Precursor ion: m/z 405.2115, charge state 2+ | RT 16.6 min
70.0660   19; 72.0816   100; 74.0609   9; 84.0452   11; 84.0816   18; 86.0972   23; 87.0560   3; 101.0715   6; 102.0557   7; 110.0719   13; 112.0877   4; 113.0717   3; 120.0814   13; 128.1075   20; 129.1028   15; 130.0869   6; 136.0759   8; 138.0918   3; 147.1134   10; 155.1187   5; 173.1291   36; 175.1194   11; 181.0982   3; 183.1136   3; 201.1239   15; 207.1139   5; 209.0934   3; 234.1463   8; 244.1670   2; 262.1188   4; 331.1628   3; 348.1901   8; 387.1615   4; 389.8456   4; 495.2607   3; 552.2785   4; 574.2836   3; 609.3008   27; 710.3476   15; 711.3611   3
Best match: VTGGFNSK, probability 0.99
Mods: none | Molecular formula: C35H56N10O12 | Bond coverage: 7 of 7 | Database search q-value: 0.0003 | Source protein: Pseudouridylate synthase 1 homolog (PUS1, Q9Y606) | Position in protein: 186-193 | Order not shown by the fragments: none
Peak annotations: y1 (147.11) | y2 (234.15) | y3 (348.19) | y4 (495.26) | y5 (552.28) | y6 (609.30) | y7 (710.35) | b2 (201.12) | y1-18 (129.10) | y1-17 (130.09) | y3-17 (331.16) | b2-18 (183.11) | a2 (173.13) | int FN (262.12) | imm. V (72.08) | imm. T (74.06) | imm. K-17 (84.08) | imm. N (87.06) | imm. F (120.08)

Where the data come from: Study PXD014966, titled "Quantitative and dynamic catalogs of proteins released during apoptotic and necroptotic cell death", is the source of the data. Sample organism: Homo sapiens. Sample details: time: 7 h; method: label-free. The sample was digested using trypsin. Fragmented using HCD.